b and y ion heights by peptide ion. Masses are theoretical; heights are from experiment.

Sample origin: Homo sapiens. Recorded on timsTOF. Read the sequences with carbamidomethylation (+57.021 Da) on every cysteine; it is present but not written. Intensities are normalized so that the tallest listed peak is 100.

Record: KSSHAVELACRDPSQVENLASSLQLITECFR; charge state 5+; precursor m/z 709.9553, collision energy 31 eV
462.251[65] (b(9) 2+)
482.218[32] (y(3))
511.262[36] (b(5))
610.331[46] (b(6))
611.261[38] (y(4))
677.830[38] (b(12) 2+)
712.308[47] (y(5))
769.873[100] (b(14) 2+)
825.392[44] (y(6))
826.427[8] (y(14) 2+)
833.902[68] (b(15) 2+)
883.436[20] (b(16) 2+)
938.476[58] (y(7))
947.957[52] (b(17) 2+)
1004.979[8] (b(18) 2+)
1066.535[14] (y(8))
1184.072[39] (b(22) 2+)
1240.614[42] (b(23) 2+)

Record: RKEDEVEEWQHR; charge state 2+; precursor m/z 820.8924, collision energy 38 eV
529.273[64] (b(4))
626.316[89] (y(4))
658.315[100] (b(5))
886.427[80] (b(7))
1112.512[96] (y(8))

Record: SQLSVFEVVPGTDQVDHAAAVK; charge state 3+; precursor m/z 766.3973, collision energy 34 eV
329.182[55] (b(3))
416.214[18] (b(4))
515.282[34] (b(5))
527.270[46] (y(10) 2+)
596.352[42] (y(6))
606.304[58] (y(12) 2+)
654.831[100] (y(13) 2+)
704.365[47] (y(14) 2+)
711.378[27] (y(7))
753.899[34] (y(15) 2+)
791.393[33] (b(7))
818.420[89] (y(16) 2+)
891.955[73] (y(17) 2+)
941.489[29] (y(18) 2+)
985.005[27] (y(19) 2+)
989.530[25] (b(9))
1041.547[29] (y(20) 2+)
1154.580[41] (y(11))
1308.654[48] (y(13))